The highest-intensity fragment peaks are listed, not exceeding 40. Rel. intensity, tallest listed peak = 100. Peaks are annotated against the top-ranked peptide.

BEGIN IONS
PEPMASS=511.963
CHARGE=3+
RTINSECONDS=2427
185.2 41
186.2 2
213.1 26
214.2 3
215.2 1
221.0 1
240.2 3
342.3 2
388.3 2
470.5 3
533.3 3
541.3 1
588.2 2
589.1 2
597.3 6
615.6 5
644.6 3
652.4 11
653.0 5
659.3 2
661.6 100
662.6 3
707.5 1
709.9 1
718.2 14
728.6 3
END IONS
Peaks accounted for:
ion	m/z
a2	185.2
b2	213.1
b4	470.5
y5	615.6
y11-H2O^2+ or b6-NH3	652.4
y11^2+	661.6
y12^2+	718.2
y6	728.6
Top hit: VIEQAQHINLLQK (prob. 0.99)
Calculated mass: 1532.8675 Da | Intensity explained: 82%

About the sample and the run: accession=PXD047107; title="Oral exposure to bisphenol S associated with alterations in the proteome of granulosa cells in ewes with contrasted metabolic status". Taxonomy: Ovis aries. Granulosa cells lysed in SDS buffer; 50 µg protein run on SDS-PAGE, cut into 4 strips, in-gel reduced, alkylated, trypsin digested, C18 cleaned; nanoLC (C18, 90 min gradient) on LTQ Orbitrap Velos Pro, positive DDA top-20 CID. Conditions of this sample: strain: Ile-de-France; material: granulosa cells from preovulatory follicles; fraction: gel band 3. Protease: trypsin. MS instrument: LTQ Orbitrap Velos. Expect fragment mass errors of up to 0.5 m/z.